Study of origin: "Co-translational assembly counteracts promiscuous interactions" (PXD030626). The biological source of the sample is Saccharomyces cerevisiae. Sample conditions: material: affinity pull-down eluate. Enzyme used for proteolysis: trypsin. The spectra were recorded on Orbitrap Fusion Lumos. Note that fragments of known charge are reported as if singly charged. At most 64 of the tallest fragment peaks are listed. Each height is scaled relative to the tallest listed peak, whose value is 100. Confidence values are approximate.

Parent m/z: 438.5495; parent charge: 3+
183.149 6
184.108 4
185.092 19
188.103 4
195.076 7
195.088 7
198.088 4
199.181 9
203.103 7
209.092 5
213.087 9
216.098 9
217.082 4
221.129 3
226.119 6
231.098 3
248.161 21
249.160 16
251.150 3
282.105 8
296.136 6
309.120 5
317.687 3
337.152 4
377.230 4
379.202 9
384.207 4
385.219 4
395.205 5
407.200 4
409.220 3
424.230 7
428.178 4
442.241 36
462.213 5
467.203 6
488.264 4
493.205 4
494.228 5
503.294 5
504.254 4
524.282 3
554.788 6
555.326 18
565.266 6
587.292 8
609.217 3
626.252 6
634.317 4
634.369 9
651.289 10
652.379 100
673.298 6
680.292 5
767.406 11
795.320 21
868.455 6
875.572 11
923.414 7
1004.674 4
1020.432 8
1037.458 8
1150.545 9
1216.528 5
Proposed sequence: ETNTTDPLGHTK, probability 99%
Elemental formula: C54H88N16O22; Precursor mass error: +0.6 ppm; Matched intensity: 51%; Bond coverage: 8 of 11; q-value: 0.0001; Source protein: NAD-dependent histone deacetylase SIR2 (SIR2, P06700); Location: 59-70; Protein's organism: Saccharomyces cerevisiae; Neutral mass: 1312.627 Da
Assignments:
248.161 → y2
385.219 → y3
442.241 → y4
555.326 → y5
652.379 → y6
767.406 → y7
384.207 → y7++
868.455 → y8
231.098 → b2
184.108 → y3-H2O++
424.230 → y4-H2O
634.369 → y6-H2O
317.687 → y6-H2O++
213.087 → b2-H2O
428.178 → b4-H2O
203.103 → a2
188.103 → TN-CO internal
195.088 → GH internal
198.088 → TN-H2O internal
216.098 → TN internal
217.082 → TD internal
296.136 → GHT internal
409.220 → LGHT internal